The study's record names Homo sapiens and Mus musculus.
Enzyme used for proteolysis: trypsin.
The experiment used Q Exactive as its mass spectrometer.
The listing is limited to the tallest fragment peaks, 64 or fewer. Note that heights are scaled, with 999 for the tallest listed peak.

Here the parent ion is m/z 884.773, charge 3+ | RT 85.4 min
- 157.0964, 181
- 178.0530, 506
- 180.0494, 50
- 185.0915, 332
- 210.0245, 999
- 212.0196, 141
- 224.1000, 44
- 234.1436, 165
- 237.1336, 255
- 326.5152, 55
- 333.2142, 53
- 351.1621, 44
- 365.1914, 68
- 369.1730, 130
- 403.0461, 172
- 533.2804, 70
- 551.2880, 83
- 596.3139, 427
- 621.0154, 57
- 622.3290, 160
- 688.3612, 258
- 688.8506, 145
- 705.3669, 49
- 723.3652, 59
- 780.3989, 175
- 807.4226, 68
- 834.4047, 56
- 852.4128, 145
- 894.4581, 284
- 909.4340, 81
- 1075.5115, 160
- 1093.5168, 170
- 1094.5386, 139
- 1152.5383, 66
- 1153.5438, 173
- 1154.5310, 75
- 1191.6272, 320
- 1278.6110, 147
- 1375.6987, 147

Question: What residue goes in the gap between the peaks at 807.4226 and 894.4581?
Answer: A difference of 87.0355 is observed; it matches serine (S), residue mass 87.0320.

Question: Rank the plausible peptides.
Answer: VHQSVATEGPSPSPSPSLSSTQSAVSK
How sure: 0.99

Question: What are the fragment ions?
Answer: 596.3139 is y12^2; 185.0915 is int PS; 1191.6272 is y12; 894.4581 is y9; 688.3612 is y14^2; 237.1336 is b2; 157.0964 is int PS-CO; 780.3989 is y16^2; 1093.5168 is b11; 234.1436 is y2; 622.3290 is b6; 1075.5115 is b11-H2O; 1375.6987 is y14; 852.4128 is b8; 369.1730 is int PSPS; 551.2880 is b5; 909.4340 is b9; 533.2804 is b5-H2O; 365.1914 is b3; 807.4226 is y8; 723.3652 is b7; 834.4047 is b8-H2O; 333.2142 is y3; 705.3669 is b7-H2O